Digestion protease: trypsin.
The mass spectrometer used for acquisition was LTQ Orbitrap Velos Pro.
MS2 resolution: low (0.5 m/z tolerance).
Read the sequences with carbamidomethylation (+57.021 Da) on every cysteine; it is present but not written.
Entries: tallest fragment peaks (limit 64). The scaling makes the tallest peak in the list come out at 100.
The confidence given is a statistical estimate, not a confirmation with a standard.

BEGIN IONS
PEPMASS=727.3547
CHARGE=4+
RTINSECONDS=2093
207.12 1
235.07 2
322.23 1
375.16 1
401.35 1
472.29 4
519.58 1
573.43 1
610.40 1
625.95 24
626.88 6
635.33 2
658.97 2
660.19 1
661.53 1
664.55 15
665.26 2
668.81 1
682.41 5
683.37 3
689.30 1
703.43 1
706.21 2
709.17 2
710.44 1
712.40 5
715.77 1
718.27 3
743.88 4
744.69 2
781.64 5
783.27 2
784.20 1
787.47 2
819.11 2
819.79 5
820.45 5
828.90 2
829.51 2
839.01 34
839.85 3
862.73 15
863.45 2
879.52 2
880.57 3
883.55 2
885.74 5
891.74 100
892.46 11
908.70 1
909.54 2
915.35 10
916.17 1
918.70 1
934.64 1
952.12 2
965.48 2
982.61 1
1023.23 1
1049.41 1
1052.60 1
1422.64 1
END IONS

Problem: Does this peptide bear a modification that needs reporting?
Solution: No, none to report.

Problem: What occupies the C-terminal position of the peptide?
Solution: Arginine, written R.

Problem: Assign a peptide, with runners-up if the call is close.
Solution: YASAGDLALAAHEALSDPDQDHAADILR
ID confidence: near certain

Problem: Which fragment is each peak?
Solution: 235.07 is b2, 625.95 is y11^2, 658.97 is y18^3, 682.41 is y19^3, 743.88 is y21^3, 781.64 is y22^3, 819.11 is y15^2, 839.01 is y24^3, 862.73 is y25^3 or b9, 883.55 is y16^2, 891.74 is y26^3, 892.46 is y8-H2O, 915.35 is y27^3 or b10-H2O

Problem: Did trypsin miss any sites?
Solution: Missed sites: 0.

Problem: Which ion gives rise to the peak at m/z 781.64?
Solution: The peak at m/z 781.64 is the ion y22^3, which here means the last 22 residues (LALAAHEALSDPDQDHAADILR), charge 3+.

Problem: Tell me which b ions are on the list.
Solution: b2.